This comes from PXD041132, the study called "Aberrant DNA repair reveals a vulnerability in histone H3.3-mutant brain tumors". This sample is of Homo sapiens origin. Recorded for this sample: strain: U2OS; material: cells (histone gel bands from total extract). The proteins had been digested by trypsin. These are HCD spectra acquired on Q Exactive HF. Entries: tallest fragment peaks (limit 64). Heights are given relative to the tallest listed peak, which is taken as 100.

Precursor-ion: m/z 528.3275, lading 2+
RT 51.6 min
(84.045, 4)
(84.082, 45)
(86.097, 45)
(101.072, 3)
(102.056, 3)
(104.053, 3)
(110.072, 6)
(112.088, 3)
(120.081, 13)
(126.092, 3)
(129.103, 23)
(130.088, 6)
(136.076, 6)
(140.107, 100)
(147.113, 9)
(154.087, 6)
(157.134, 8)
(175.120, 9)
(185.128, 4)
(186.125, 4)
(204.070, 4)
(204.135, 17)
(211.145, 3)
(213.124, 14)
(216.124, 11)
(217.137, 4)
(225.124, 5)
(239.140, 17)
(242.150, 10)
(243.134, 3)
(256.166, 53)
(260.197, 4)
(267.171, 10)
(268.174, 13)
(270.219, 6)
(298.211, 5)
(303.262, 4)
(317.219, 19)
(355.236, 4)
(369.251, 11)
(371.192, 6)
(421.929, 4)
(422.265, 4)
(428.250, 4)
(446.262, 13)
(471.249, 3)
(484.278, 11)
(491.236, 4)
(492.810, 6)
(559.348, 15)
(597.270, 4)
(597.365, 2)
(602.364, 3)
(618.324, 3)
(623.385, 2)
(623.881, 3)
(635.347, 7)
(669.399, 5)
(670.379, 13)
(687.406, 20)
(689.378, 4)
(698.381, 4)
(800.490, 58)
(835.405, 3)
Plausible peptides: {"AK[Propionyl]LQIELGK": "90%"}
Mods: propionylation on K2
Chemical formula: C48H86N12O14
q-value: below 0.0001
Protein match: Lamin-B1 (LMNB1, P20700)
Taxon: Homo sapiens
Measured neutral mass: 1054.640 Da
Fragment annotation: 800.490 y7, 256.166 b2, 84.082 imm. K-NH3, 86.097 imm. L/I, 129.103 y1-H2O, 687.406 y6, 317.219 y3, 239.140 b2-NH3, 204.135 y2, 559.348 y5, 446.262 y4, 670.379 y6-NH3, 369.251 b3, 484.278 int(LQIE), 242.150 int(LQ), 147.113 y1, 130.088 y1-NH3, 371.192 int(QIE), 492.810 y8++, 270.219 int(K[Propionyl]L-CO), 225.124 int(IE-H2O), 669.399 y6-H2O, 298.211 int(K[Propionyl]L), 186.125 y2-H2O, 355.236 int(LQI), 428.250 y4-H2O, 84.045 imm. E-H2O, 101.072 imm. Q, 243.134 int(IE), 102.056 imm. E